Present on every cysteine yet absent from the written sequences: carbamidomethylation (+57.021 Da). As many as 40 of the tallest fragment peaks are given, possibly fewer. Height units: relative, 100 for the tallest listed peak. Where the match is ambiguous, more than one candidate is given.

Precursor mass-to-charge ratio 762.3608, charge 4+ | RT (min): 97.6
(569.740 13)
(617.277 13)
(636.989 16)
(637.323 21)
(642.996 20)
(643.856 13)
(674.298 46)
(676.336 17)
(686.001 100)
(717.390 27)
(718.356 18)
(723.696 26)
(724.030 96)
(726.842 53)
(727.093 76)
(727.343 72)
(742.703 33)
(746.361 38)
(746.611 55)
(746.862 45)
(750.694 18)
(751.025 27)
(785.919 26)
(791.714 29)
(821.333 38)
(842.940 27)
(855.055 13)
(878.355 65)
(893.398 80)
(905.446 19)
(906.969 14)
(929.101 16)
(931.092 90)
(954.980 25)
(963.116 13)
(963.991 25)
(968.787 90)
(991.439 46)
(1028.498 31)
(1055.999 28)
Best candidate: AALLDNLHDELHTHTQVM(ox)LGM(ox)GPEEDK
Estimated confidence: 90%
Explained intensity: 76%
Cleavages seen: 12 of 26
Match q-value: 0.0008
Organism: Mus musculus
Measured neutral mass: 3045.414 Da
Order taken from the database: N6-Q16, P23-E25, D26-K27
Peak annotations:
(569.740 13) y10^2
(617.277 13) y5
(636.989 16) b17^3
(637.323 21) b17^3 isotope
(642.996 20) ?
(643.856 13) ?
(674.298 46) y6
(676.336 17) ?
(686.001 100) b18^3
(717.390 27) ?
(718.356 18) ?
(723.696 26) b19^3
(724.030 96) ?
(726.842 53) y25^4
(727.093 76) y25^4 isotope
(727.343 72) y25^4 2nd isotope
(742.703 33) b20^3
(746.361 38) parent-64^4
(746.611 55) parent-64^4 isotope
(746.862 45) parent-64^4 2nd isotope
(750.694 18) ?
(751.025 27) ?
(785.919 26) ?
(791.714 29) b21^3
(821.333 38) y7
(842.940 27) ?
(855.055 13) y22^3
(878.355 65) y8
(893.398 80) y23^3
(905.446 19) b16^2
(906.969 14) ?
(929.101 16) b25^3
(931.092 90) y24^3
(954.980 25) b17^2
(963.116 13) ?
(963.991 25) ?
(968.787 90) y25^3
(991.439 46) y9
(1028.498 31) b18^2
(1055.999 28) ?

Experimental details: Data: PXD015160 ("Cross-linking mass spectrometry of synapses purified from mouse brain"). Sample origin: Mus musculus. Cross-linking mass spectrometry of mouse hippocampal synaptosomes cross-linked with DSSO to map synaptic protein complexes. Three biologically independent replicates were analysed, each fractionated by strong cation exchange. Recorded for this sample: material: hippocampal synaptosomes; treatment: DSSO cross-linking. The enzyme used for digestion was trypsin. The fragmentation method was CID, and the measurements were made on LTQ Orbitrap.